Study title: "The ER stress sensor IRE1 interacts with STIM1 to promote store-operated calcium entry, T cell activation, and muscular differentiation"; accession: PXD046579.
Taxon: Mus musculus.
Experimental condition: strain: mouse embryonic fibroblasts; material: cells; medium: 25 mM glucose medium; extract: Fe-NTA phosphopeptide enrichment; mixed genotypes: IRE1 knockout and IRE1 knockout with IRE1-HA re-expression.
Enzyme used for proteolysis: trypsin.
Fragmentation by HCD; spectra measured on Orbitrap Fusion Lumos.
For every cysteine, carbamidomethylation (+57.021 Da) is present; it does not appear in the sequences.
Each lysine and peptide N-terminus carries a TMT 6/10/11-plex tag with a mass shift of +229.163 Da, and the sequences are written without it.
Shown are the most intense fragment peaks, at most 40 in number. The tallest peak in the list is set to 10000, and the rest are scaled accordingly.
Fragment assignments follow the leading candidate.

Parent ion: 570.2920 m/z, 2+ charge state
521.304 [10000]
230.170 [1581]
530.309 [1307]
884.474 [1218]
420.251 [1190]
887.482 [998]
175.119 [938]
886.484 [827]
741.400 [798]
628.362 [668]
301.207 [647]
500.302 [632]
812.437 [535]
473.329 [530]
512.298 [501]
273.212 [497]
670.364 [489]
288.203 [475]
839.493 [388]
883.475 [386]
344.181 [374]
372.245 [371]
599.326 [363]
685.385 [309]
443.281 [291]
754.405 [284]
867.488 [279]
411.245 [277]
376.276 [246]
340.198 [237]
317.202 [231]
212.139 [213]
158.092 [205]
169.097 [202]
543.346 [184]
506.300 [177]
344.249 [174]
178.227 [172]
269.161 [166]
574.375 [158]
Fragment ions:
y1 +R 175.119
y2 +L 288.203
b1 +A 301.207
b2 +A 372.245
b3 +A 443.281
b4 +G 500.302
b6 +AG 628.362
b7 +G 685.385
y1-NH3 158.092
y7-H3PO4 599.326
y8-H3PO4 670.364
y9-H3PO4 741.400
b8-H3PO4 754.405
b9-H3PO4 867.488
a1 273.212
a2 344.249
p-H3PO4++ 521.304
intact tag 230.170
Rank 1: AAAGAGGS[Phospho]LR
Confidence in the match: high
Next best: AAQQGS[Phospho]LR (very low)
The evidence is split between these peptides.
Modifications: phosphorylation on S8
Formula: C41[13C]4H80N14[15N]O17P
Theoretical neutral mass: 1138.5699 Da
Explained intensity: 64%
Bonds covered: 8 of 9
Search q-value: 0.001
Organism: Mus musculus
Precursor neutral mass: 1138.569 Da